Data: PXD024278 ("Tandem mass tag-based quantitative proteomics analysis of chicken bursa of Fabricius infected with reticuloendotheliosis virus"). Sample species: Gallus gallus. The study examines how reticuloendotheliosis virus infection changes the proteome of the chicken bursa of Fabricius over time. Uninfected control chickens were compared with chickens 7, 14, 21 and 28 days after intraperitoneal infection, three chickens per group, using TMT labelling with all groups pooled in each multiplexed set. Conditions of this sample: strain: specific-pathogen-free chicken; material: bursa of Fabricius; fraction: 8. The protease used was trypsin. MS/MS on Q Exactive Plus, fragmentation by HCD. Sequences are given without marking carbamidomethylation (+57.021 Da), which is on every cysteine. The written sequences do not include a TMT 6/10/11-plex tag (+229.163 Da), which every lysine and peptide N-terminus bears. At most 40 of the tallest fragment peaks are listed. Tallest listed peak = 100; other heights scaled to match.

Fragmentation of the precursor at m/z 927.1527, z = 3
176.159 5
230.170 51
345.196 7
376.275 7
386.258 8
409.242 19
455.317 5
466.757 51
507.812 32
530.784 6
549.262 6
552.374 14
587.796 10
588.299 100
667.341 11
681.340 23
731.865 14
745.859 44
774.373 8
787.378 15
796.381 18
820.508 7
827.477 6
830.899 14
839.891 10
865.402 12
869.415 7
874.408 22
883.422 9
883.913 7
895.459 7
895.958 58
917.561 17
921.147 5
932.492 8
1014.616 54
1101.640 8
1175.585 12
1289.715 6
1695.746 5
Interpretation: DKDDQDWETSSPPKPTVF, 0.99
Molecular formula: C116[13C]12H194N25[15N]3O40
Calculated mass: 2778.4321 Da
Precursor error: +1.5 ppm
Intensity explained: 75%
Termini: one end was not made by the enzyme
Stretches of unproven order: K2-D3, K14-F18
Annotated peaks:
176.159 5 ?
230.170 51 tag ion
345.196 7 b1
376.275 7 ?
386.258 8 ?
409.242 19 b3++
455.317 5 internal PK
466.757 51 b4++
507.812 32 y7++
530.784 6 b5++
549.262 6 ?
552.374 14 ?
587.796 10 ?
588.299 100 b6++
667.341 11 ?
681.340 23 b7++
731.865 14 ?
745.859 44 b8++
774.373 8 ?
787.378 15 b9-H2O++
796.381 18 b9++
820.508 7 y5
827.477 6 ?
830.899 14 b10-H2O++
839.891 10 b10++
865.402 12 ?
869.415 7 ?
874.408 22 b11-H2O++
883.422 9 b11++
883.913 7 ?
895.459 7 ?
895.958 58 ?
917.561 17 y6
921.147 5 parent-H2O+++
932.492 8 b4
1014.616 54 y7
1101.640 8 y8
1175.585 12 b6
1289.715 6 y10
1695.746 5 ?